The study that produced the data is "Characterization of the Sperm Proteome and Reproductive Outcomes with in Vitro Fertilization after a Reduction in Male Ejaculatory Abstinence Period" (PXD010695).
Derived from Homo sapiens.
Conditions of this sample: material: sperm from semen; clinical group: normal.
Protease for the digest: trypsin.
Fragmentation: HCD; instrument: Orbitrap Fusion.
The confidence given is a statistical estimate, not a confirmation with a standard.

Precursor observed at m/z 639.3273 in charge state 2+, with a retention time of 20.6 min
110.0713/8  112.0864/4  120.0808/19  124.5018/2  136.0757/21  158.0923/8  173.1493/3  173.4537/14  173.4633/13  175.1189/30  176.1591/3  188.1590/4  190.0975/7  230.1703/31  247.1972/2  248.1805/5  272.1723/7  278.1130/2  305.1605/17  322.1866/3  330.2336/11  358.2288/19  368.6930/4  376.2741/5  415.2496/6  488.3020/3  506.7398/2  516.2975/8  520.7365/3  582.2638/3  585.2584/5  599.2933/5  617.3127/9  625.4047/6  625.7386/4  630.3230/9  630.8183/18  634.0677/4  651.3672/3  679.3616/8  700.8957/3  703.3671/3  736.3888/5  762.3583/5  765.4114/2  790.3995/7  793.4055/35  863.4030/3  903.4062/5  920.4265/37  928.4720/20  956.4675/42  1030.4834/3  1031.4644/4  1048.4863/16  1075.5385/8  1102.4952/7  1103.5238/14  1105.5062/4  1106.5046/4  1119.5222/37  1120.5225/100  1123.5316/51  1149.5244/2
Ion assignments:
175.1189	y1
322.1866	y2
599.2933	y5
762.3583	y6
863.4030	y7
920.4265	y8
358.2288	b1
415.2496	b2
516.2975	b3
679.3616	b4
736.3888	b5
793.4055	b6
956.4675	b7
158.0923	y1-NH3
305.1605	y2-NH3
582.2638	y5-NH3
903.4062	y8-NH3
330.2336	a1
488.3020	a3
651.3672	a4
765.4114	a6
928.4720	a7
630.3230	prec-H2O^2+
630.8183	prec-NH3^2+
278.1130	internal YGG
112.0864	immonium R-NH3
120.0808	immonium F
136.0757	immonium Y
230.1703	tag ion
Matches:
1. [+229.1629]-QGTYGGYFR | almost certain, 99%
Calculated mass: 1276.6403 Da | Error: -0.2 ppm | Intensity explained: 51% | Cleavages seen: 8 of 8 | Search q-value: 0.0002 | Measured neutral mass: 1276.640 Da